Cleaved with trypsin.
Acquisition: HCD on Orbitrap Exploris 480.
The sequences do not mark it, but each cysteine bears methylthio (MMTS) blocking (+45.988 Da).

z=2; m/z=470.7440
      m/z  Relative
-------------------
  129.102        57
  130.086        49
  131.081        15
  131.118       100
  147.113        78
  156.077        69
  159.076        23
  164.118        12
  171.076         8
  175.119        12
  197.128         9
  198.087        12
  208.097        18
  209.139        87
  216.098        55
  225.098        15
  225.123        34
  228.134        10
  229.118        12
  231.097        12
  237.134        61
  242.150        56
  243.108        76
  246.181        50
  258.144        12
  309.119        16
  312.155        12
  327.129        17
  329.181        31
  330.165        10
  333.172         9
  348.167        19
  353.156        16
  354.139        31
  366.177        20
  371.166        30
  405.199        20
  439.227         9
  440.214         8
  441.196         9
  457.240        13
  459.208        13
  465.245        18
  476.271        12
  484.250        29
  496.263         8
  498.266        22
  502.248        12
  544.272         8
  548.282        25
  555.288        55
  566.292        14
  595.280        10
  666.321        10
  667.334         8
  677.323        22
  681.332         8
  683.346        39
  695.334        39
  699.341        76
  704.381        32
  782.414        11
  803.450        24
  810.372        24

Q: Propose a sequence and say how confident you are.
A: LQSQIQSH
Confidence: 99%

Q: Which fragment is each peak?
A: 156.08 y1; 243.11 y2; 371.17 y3; 484.25 y4; 699.34 y6; 242.15 b2; 329.18 b3; 457.24 b4; 225.10 y2-H2O; 353.16 y3-H2O; 354.14 y3-NH3; 595.28 y5-NH3; 681.33 y6-H2O; 810.37 y7-NH3; 405.20 y7-H2O++; 225.12 b2-NH3; 312.16 b3-NH3; 439.23 b4-H2O; 440.21 b4-NH3